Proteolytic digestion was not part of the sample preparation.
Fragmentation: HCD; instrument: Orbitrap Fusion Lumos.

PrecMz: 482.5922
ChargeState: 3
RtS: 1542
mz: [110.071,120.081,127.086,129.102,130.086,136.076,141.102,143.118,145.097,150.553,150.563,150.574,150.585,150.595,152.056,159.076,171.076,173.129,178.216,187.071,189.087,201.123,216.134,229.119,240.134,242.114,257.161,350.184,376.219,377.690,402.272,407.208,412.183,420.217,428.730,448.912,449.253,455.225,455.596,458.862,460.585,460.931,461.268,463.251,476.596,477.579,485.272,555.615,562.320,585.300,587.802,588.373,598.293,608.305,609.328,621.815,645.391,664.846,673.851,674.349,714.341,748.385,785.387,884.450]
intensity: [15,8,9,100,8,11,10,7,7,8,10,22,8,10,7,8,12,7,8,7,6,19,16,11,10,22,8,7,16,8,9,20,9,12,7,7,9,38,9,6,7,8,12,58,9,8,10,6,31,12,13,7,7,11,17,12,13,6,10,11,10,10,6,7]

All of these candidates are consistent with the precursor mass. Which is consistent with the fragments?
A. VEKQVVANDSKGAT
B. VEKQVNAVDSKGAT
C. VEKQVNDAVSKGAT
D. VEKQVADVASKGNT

VEKQVNDAVSKGAT, labeled C. Count the b and y ions that match: 6 for A, 7 for B, 10 for C and 4 for D.

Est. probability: 99%
Peak labels: y_5 at 463.251 | y_6 at 562.320 | b_7++ at 407.208 | a_2 at 201.123 | y_12++ at 609.328 | y_4 at 376.219 | y_13++ 13C at 674.349 | b_2 at 229.119 | y_13++ at 673.851 | b_4 at 485.272 | y_8 at 748.385 | KGA internal at 257.161 | b_8 at 884.450 | y_13-H2O++ at 664.846